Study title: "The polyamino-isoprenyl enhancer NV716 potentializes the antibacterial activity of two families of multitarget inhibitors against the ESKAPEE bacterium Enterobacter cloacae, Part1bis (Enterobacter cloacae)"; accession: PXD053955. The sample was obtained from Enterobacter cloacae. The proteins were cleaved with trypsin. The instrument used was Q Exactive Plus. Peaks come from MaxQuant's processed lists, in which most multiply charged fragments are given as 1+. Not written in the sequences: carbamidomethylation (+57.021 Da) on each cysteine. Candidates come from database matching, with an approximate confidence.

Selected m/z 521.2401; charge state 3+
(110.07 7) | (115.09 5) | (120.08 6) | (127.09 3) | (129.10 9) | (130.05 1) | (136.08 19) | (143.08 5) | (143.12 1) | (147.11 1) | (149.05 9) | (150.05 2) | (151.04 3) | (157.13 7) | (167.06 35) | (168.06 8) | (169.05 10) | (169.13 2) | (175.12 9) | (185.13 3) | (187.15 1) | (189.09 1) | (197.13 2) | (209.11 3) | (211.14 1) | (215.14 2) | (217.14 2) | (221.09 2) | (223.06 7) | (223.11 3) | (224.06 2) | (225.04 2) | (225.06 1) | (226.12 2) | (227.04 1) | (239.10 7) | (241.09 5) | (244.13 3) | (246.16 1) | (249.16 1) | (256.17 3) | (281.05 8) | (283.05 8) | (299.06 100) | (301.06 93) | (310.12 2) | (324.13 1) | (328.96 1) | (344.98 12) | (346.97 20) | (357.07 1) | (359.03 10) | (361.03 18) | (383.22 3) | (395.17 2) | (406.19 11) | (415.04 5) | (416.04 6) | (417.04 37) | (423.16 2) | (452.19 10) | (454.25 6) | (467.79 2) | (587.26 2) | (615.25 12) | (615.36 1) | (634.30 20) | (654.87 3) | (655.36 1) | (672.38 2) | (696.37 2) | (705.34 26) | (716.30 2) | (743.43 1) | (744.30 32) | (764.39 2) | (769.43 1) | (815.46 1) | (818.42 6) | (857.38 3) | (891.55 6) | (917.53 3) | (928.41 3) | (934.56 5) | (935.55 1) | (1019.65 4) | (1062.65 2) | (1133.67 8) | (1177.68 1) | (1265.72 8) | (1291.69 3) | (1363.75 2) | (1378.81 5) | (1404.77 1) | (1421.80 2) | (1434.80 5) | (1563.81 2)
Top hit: HADAGYEIAIDCAR [99%]
Modified residues: only the fixed ones
Elemental formula: C65H100N20O23S
Calculated monoisotopic mass: 1560.6991 Da
Precursor mass error: -0.4 ppm
Intensity explained: 23%
Bond coverage: 11 of 13
Protein: Urocanate hydratase (hutU, A0A7H8UK53)
Measured neutral mass: 1560.698 Da
Order not shown by the fragments: H1-A2, I10-D11
Peak labels: y1+ at 175.12, y2+ at 246.16, y3+ at 406.19, y5+ at 634.30, y6+ at 705.34, y7+ at 818.42, b2+ at 209.11, b3+ at 324.13, b4+ at 395.17, b5+ at 452.19, b6+ at 615.25, b7+ at 744.30, b8+ at 857.38, b9+ at 928.41, a6+ at 587.26, a7+ at 716.30, immonium H at 110.07, immonium Y at 136.08